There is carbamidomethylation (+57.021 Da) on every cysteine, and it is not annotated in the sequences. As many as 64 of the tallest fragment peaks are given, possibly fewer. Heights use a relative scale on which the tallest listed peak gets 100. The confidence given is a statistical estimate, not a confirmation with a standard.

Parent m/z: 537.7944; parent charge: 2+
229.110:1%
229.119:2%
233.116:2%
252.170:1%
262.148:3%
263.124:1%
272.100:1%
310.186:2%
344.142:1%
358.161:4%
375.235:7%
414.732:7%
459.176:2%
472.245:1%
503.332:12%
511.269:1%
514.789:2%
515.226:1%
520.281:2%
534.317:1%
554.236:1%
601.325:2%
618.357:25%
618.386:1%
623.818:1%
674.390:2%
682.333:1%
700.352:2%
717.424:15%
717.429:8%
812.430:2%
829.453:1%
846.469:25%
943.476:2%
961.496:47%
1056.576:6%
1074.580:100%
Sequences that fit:
- IDEVDKISR, very high
Modified residues: none
Precursor mass error: +2.4 ppm
Share of listed intensity explained: 87%
Backbone bonds with an ion: 7 of 8
Source protein: ATP-dependent Clp protease ATP-binding subunit ClpX (clpX, Q9L7X5)
Residues: 184-192
Order not shown by the fragments: S8-R9
Identified fragments:
- b2, 229.12
- y4++, 252.17
- y2, 262.15
- b3, 358.16
- y3, 375.24
- y7-H2O++, 414.73
- int. DEVD, 459.18
- y8-H2O++, 472.25
- y4, 503.33
- y5-NH3, 601.33
- y5, 618.36
- b6, 700.35
- y6, 717.42
- y7, 846.47
- y8-H2O, 943.48
- y8, 961.50
- precursor, 1074.58

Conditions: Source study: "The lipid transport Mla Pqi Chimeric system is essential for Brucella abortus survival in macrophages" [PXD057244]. The analysed material came from Brucella abortus. Conditions of this sample: material: cell lysate; extract: Strep-tag affinity pull-down of MpcA (MagStrep XT beads). The peptides result from digestion with trypsin. For these measurements the instrument was timsTOF Pro.